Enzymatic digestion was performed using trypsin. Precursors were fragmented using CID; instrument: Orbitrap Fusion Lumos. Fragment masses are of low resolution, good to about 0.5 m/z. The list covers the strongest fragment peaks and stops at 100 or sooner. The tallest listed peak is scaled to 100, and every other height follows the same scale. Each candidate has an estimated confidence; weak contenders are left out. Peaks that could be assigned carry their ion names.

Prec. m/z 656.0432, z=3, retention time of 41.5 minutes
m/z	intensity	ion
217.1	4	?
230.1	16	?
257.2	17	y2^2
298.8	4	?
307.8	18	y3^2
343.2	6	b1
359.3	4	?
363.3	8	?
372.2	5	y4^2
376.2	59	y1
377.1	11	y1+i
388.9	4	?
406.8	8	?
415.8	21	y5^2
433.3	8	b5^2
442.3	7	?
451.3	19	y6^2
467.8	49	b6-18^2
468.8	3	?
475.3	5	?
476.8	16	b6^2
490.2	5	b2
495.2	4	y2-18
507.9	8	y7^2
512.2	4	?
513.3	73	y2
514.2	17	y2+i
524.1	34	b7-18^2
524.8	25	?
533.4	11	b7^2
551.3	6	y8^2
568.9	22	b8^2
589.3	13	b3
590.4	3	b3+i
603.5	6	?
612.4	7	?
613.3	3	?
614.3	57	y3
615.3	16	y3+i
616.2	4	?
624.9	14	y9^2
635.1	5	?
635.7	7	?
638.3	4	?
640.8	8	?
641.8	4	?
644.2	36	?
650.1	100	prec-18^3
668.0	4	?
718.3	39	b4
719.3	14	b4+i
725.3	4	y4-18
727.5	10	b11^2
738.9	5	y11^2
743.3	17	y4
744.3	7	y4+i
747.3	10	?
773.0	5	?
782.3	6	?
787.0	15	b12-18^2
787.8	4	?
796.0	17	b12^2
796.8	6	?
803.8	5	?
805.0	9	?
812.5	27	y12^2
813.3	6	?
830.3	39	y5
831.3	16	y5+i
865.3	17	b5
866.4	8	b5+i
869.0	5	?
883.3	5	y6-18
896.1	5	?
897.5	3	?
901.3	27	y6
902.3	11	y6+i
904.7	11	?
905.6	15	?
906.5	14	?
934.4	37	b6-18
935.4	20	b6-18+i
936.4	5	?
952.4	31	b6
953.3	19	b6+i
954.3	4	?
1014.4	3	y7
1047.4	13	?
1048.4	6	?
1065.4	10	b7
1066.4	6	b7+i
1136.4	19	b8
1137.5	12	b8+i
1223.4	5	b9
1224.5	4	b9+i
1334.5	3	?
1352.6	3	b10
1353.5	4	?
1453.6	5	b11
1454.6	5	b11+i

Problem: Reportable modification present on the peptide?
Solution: Yes, the peptide has a TMT 6/10/11-plex tag on the N-terminus and a TMT 6/10/11-plex tag on K13.

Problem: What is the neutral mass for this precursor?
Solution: 1965.108 Da = 3 × (m/z − 1.00728).

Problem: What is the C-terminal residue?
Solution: Lysine (K)

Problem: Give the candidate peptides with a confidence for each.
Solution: [TMT6plex]-IFVEFSIASETHK[TMT6plex] [99%]

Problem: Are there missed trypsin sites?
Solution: No.